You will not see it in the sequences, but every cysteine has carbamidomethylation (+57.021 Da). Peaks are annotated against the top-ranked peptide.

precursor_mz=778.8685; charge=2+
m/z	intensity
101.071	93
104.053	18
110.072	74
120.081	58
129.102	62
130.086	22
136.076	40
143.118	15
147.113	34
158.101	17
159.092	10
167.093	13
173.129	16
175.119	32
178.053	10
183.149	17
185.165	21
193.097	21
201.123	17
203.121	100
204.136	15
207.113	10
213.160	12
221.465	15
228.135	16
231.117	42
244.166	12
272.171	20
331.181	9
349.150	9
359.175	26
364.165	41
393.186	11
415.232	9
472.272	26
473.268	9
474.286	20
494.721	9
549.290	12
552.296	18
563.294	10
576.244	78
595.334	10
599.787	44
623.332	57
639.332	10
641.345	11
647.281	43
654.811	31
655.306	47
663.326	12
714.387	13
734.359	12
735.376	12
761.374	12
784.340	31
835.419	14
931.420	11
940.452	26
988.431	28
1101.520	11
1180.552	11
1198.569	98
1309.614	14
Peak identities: 101.07 immonium Q, 104.05 immonium M, 110.07 immonium H, 120.08 immonium F, 129.10 y1-H2O, 130.09 y1-NH3, 147.11 y1, 203.12 a2, 204.14 y2, 228.14 int VQ, 231.12 b2, 331.18 a3, 359.18 b3, 364.17 y3, 415.23 int PLGF, 494.72 y9++, 552.30 int PLGFH, 576.24 y5, 599.79 y11++, 623.33 int PLGFHA, 647.28 y6, 654.81 y12-H2O++, 655.31 y12-NH3++, 784.34 y7, 931.42 y8, 988.43 y9, 1101.52 y10, 1180.55 y11-H2O, 1198.57 y11, 1309.61 y12-NH3
Matches:
#1 MVQPLGFHAPDCGK | almost certain
Formula: C68H105N19O19S2
Precursor error: -3.3 ppm
Intensity explained: 69%
From protein: S-methylmethionine--homocysteine S-methyltransferase BHMT2 (BHMT2, Q9H2M3)
Protein positions: 236-249
Species: Homo sapiens
Measured neutral mass: 1555.722 Da

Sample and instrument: Sample from Homo sapiens. Sample conditions: material: liver tissue; method: LC-MS/MS, Q Exactive HF. Which fragmentation method? HCD.